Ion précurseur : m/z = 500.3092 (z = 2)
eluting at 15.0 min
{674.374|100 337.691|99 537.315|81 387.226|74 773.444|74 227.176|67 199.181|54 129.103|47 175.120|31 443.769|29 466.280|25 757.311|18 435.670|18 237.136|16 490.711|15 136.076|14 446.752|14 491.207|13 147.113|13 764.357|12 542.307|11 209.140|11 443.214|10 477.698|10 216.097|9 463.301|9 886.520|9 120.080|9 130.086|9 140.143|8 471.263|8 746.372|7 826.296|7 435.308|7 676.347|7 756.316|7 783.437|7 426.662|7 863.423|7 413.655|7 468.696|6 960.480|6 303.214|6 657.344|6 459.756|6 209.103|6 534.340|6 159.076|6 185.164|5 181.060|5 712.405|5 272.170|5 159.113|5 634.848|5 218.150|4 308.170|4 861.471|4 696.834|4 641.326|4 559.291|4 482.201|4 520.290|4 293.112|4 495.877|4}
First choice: LLVHAYKR
Estimated probability: 0.99
Modifications: none | Chemical formula: C47H78N14O10 | Calculated monoisotopic mass: 998.6025 Da | Explained intensity: 67% | Neutral mass: 998.604 Da | Order not shown by the fragments: none
Peak annotations: Imm-Y at 136.076 | y1 at 175.120 | a2 at 199.181 | internal HA at 209.103 | internal VH-CO at 209.140 | b2 at 227.176 | internal VH at 237.136 | y2 at 303.214 | internal VHA at 308.170 | y5++ at 337.691 | y6++ at 387.226 | a4 at 435.308 | y7++ at 443.769 | b4 at 463.301 | y3 at 466.280 | y4-NH3 at 520.290 | b5 at 534.340 | y4 at 537.315 | y5-NH3 at 657.344 | y5 at 674.374 | y6 at 773.444 | y7 at 886.520

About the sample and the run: Protease: trypsin. The instrument in this experiment was LTQ Orbitrap Elite; ions were fragmented by HCD.